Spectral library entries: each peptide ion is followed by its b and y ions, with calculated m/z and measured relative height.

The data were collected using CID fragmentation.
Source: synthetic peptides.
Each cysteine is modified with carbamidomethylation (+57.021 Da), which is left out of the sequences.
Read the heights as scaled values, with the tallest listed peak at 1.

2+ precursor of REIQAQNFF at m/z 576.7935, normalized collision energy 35
166.086 | 0.01 y1;
264.150 | 0.01 b4++;
286.151 | 0.01 b2;
299.669 | 0.01 b5++;
313.155 | 0.06 y2;
363.698 | 0.01 b6++;
399.235 | 0.05 b3;
420.720 | 0.05 b7++;
427.198 | 0.04 y3;
494.254 | 1.00 b8++;
527.294 | 0.09 b4;
555.256 | 0.04 y4;
598.331 | 0.07 b5;
626.293 | 0.04 y5;
726.389 | 0.14 b6;
754.352 | 0.03 y6;
840.432 | 0.11 b7;
867.436 | 0.01 y7;
987.501 | 0.07 b8

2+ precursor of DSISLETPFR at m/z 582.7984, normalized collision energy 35
175.119 | 0.02 y1;
203.066 | 0.02 b2;
316.150 | 0.11 b3;
322.187 | 0.02 y2;
325.169 | 0.01 y5++;
381.711 | 0.01 y6++;
403.182 | 0.16 b4;
419.240 | 0.52 y3;
425.227 | 0.02 y7++;
481.769 | 0.29 y8++;
516.266 | 0.17 b5;
520.288 | 0.68 y4;
525.285 | 0.01 y9++;
645.309 | 0.26 b6;
649.330 | 1.00 y5;
746.357 | 0.22 b7;
762.414 | 0.35 y6;
843.409 | 0.01 b8;
849.446 | 0.89 y7;
962.531 | 0.04 y8;
990.478 | 0.02 b9;
1049.563 | 0.01 y9

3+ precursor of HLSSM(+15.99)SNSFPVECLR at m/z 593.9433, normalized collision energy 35
175.119 | 0.01 y1;
213.111 | 0.01 b4++;
224.620 | 0.01 y3++;
251.150 | 0.01 b2;
288.203 | 0.01 y2;
289.142 | 0.01 y4++;
338.182 | 0.01 b3;
338.676 | 0.01 y5++;
387.166 | 0.58 b7++;
387.202 | 0.58 y6++;
425.214 | 0.01 b4;
430.682 | 0.09 b8++;
448.234 | 0.02 y3;
460.737 | 0.07 y7++;
504.216 | 0.23 b9++;
504.253 | 0.23 y8++;
552.743 | 0.03 b10++;
561.274 | 0.01 y9++;
572.250 | 0.03 b5;
577.276 | 0.09 y4;
602.277 | 0.01 b11++;
604.790 | 0.01 y10++;
659.282 | 0.02 b6;
666.798 | 0.02 b12++;
676.345 | 0.04 y5;
678.308 | 0.01 y11++;
746.813 | 0.02 b13++;
765.340 | 0.01 y13++;
773.325 | 1.00 b7;
773.397 | 1.00 y6;
803.355 | 0.04 b14++;
860.357 | 0.09 b8;
920.466 | 0.05 y7;
1007.425 | 0.18 b9;
1007.498 | 0.18 y8;
1121.541 | 0.01 y9;
1203.546 | 0.01 b11

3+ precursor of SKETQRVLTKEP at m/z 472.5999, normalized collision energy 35
173.092 | 0.01 b3++;
216.134 | 0.07 b2;
223.616 | 0.01 b4++;
245.113 | 0.08 y2;
294.174 | 0.01 y5++;
343.708 | 0.01 y6++;
345.177 | 0.03 b3;
365.696 | 0.04 b6++;
373.208 | 0.02 y3;
415.230 | 0.04 b7++;
421.758 | 0.01 y7++;
446.225 | 0.06 b4;
471.772 | 0.01 b8++;
474.256 | 0.01 y4;
485.788 | 0.01 y8++;
522.296 | 0.01 b9++;
536.311 | 0.15 y9++;
586.343 | 0.24 b10++;
587.340 | 0.09 y5;
600.833 | 0.40 y10++;
650.865 | 1.00 b11++;
686.408 | 0.01 y6;
730.384 | 0.01 b6;
829.453 | 0.01 b7;
942.537 | 0.02 b8;
1043.584 | 0.01 b9

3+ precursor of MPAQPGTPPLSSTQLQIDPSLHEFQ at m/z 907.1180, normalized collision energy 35
294.145 | 0.04 y2;
300.138 | 0.01 b3;
337.169 | 0.01 y5++;
423.187 | 0.01 y3;
428.196 | 0.11 b4;
429.211 | 0.03 y7++;
525.249 | 0.01 b5;
543.267 | 0.02 y9++;
560.246 | 0.08 y4;
582.270 | 0.02 b6;
607.296 | 0.01 y10++;
663.838 | 0.05 y11++;
673.330 | 0.20 y5;
683.318 | 0.26 b7;
727.867 | 0.04 y12++;
760.362 | 0.30 y6;
778.391 | 0.03 y13++;
780.371 | 0.11 b8;
857.415 | 0.74 y7;
865.423 | 0.11 y15++;
877.424 | 0.03 b9;
970.492 | 0.03 y17++;
972.442 | 0.54 y8;
990.508 | 0.09 b10;
1019.018 | 0.11 y18++;
1069.542 | 0.03 y19++;
1077.540 | 0.04 b11;
1085.526 | 0.20 y9;
1146.579 | 0.09 y21++;
1164.572 | 0.06 b12;
1210.608 | 0.06 y22++;
1213.585 | 0.33 y10;
1213.605 | 0.33 b23++;
1265.620 | 0.03 b13;
1287.139 | 1.00 b24++;
1294.653 | 0.01 y24++;
1326.669 | 0.07 y11;
1393.678 | 0.05 b14;
1454.727 | 0.02 y12;
1506.762 | 0.03 b15;
1634.821 | 0.01 b16;
1747.905 | 0.01 b17;
1862.932 | 0.01 b18

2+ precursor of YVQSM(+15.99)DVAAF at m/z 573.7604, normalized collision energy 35
166.086 | 0.16 y1;
237.123 | 0.30 y2;
263.139 | 0.03 b2;
308.160 | 0.12 y3;
391.198 | 0.10 b3;
407.229 | 0.04 y4;
478.230 | 0.02 b4;
522.256 | 0.10 y5;
625.265 | 0.11 b5;
669.291 | 0.02 y6;
740.292 | 0.05 b6;
756.323 | 0.10 y7;
839.360 | 0.27 b7;
884.382 | 0.02 y8;
910.398 | 0.47 b8;
981.435 | 1.00 b9

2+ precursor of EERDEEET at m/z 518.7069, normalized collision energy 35
249.108 | 0.05 y2;
259.092 | 0.10 b2;
330.135 | 0.02 b5++;
378.151 | 0.03 y3;
394.656 | 0.05 b6++;
415.194 | 0.02 b3;
454.186 | 0.13 y7++;
459.178 | 1.00 b7++;
530.221 | 0.02 b4;
659.263 | 0.11 b5;
778.321 | 0.04 y6;
788.306 | 0.23 b6;
907.364 | 0.01 y7;
917.348 | 0.45 b7